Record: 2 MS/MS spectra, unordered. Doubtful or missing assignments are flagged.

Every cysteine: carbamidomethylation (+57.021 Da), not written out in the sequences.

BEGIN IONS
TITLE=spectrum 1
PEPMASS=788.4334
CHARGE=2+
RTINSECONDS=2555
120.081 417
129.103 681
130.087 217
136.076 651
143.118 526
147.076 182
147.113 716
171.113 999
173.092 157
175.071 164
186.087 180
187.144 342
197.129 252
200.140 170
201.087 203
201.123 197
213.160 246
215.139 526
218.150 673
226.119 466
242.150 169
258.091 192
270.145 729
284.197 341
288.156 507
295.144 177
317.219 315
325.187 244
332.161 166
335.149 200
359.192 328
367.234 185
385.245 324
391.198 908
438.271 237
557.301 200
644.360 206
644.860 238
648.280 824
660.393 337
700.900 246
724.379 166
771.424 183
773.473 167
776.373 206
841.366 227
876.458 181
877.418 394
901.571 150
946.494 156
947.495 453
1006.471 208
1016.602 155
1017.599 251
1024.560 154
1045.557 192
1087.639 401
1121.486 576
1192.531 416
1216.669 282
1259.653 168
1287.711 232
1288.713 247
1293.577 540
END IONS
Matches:
* GSLAETDKITLEVAK selected as M+1, 90%
Theoretical neutral mass: 1573.8563 Da
Measured neutral mass: 1574.852 Da (M+1 peak)
Peak identities:
ion	m/z
y1-H2O	129.103
y1-NH3	130.087
y1	147.113
y2-H2O	200.140
y2-NH3	201.123
y2	218.150
y3	317.219
y6	660.393
y7	773.473
y8	901.571
y9	1016.602
y9 isotope	1017.599

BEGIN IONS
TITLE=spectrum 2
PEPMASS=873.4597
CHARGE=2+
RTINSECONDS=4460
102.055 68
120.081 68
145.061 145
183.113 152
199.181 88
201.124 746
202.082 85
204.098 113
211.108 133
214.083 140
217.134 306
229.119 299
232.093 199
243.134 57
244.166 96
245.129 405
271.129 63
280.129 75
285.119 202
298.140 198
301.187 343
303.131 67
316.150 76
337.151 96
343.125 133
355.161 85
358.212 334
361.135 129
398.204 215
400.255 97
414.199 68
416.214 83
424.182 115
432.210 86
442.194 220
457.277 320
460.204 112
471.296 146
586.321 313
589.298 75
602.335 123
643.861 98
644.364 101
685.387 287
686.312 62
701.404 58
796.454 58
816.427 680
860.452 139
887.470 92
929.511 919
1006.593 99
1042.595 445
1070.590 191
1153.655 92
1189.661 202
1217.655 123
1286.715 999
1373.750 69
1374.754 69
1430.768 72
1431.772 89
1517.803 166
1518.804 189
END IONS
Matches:
* AM(ox)LGRVVDAMGVPIDGK selected as M+1, 35%
Measured neutral mass: 1744.905 Da (M+1 peak)
Peak identities:
ion	m/z
b6	644.364
y7	685.387
y8	816.427
y9	887.470

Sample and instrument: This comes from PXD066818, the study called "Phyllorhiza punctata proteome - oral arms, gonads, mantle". Sample details: organism: Phyllorhiza punctata; material: gonads; setting: aquarium-maintained adults. The digestion used trypsin. Instrument of acquisition: Q Exactive HF.